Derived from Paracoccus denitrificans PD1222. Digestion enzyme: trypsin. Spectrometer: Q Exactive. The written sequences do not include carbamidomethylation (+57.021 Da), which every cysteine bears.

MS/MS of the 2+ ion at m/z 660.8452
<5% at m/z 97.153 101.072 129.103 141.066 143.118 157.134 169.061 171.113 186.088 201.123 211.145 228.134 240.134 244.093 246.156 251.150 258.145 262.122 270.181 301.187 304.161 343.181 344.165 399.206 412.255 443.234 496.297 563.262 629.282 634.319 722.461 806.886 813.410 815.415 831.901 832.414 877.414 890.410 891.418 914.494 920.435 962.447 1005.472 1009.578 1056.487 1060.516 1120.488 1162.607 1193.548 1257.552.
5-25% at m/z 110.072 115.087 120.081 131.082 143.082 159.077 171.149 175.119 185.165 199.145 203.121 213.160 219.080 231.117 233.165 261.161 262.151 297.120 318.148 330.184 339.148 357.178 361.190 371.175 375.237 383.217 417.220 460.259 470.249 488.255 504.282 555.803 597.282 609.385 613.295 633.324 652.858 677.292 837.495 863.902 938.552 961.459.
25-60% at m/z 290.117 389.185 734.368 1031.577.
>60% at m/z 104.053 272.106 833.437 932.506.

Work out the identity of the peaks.
175.119 is y1+ +R | 262.151 is y2+ +S | 375.237 is y3+ +L | 504.282 is y4+ +E | 633.324 is y5+ +E | 734.368 is y6+ +T | 833.437 is y7+ +V | 417.220 is y7++ | 932.506 is y8+ +V | 1031.577 is y9+ +V | 1162.607 is y10+ +M | 159.077 is b2+ +AS | 290.117 is b3+ +M | 389.185 is b4+ +V | 488.255 is b5+ +V | 914.494 is y8-H2O+ | 141.066 is b2-H2O+ | 272.106 is b3-H2O+ | 371.175 is b4-H2O+ | 470.249 is b5-H2O+ | 131.082 is a2+ | 262.122 is a3+ | 361.190 is a4+ | 460.259 is a5+ | 171.149 is VV-CO internal | 199.145 is VV internal | 201.123 is VT internal | 203.121 is MV-CO internal | 219.080 is SM internal | 231.117 is MV internal | 318.148 is SMV internal | 330.184 is MVV internal | 104.053 is M immonium

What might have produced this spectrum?
ASMVVVTEELSR - 99%
Further peaks fit a co-eluting peptide: AALNEIIHDQSLPM[Oxidation]EER (3+), giving 143.082 is b2+ | 304.161 is y2+ | 677.292 is y5+ | 877.414 is y7+ | 1005.472 is y8+ | 1120.488 is y9+ | 1257.552 is y10+